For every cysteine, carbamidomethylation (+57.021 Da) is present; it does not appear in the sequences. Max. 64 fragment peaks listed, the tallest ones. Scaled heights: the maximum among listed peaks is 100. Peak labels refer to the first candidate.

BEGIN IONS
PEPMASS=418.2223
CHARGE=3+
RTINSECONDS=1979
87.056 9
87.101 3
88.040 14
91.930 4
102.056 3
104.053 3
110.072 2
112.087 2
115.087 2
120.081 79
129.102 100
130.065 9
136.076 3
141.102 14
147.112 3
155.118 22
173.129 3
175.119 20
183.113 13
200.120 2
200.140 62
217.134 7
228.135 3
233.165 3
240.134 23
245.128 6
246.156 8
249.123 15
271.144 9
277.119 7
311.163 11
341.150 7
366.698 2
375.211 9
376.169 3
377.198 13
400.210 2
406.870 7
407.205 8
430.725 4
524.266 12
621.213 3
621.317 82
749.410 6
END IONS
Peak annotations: y5 = 621.317 | imm F = 120.081 | a2 = 200.140 | y1 = 175.119 | int FE-CO = 249.123 | y3 = 377.198 | y4 = 524.266 | y5++ = 311.163 | y6++ = 375.211 | a1 = 87.056 | y2 = 246.156 | int PF-CO = 217.134 | int FE = 277.119 | int PF = 245.128 | y6 = 749.410 | y7-H2O++ = 430.725 | b2 = 228.135 | int PFM = 376.169 | imm E = 102.056 | imm M = 104.053 | y6-NH3++ = 366.698 | imm R-NH3 = 112.087
Suggested sequence: NIFEKPFMAR, 0.99
Precursor mass error: +1.3 ppm | Explained intensity: 59% | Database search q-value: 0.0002 | Source protein: Lactadherin (Mfge8, P21956) | Precursor neutral mass: 1251.645 Da

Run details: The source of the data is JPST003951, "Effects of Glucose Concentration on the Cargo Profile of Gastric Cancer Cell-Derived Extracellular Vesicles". Species sampled: Mus musculus. Experimental condition: strain: GAN-KP gastric cancer cells; material: extracellular vesicles from conditioned medium. Cleaved with trypsin. What were the spectra measured on? Q Exactive.